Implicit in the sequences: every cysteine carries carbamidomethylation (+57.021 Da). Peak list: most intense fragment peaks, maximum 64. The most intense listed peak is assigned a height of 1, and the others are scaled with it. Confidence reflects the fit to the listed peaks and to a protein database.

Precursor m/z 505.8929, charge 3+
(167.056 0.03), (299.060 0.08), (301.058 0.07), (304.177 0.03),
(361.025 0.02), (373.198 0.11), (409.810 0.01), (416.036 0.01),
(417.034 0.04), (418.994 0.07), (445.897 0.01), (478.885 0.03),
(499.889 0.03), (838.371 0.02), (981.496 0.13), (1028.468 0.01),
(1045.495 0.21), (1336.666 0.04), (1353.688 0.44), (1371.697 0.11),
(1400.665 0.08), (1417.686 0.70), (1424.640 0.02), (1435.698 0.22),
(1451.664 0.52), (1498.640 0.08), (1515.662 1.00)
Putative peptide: RFS[Phospho]PNRGQM[Oxidation]GNR (0.90)
Mods: phosphorylation on S3 and oxidation on M9 | Monoisotopic mass: 1514.6562 Da | Stretches of unproven order: R1-F2, P4-R6, G7-R12
Ions assigned:
1045.495 y9
304.177 b2
838.371 b6
981.496 y9-64
1028.468 y9-17
373.198 b3-98
499.889 precursor-18(3+)
1515.662 precursor

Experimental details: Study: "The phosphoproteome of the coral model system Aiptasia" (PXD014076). Biological source: Exaiptasia diaphana. Conditions of this sample: material: whole anemones; extract: TiO2 phosphopeptide enrichment after high pH fractionation. Protein cleavage by trypsin. Peaks come from MaxQuant's processed lists, in which most multiply charged fragments are given as 1+.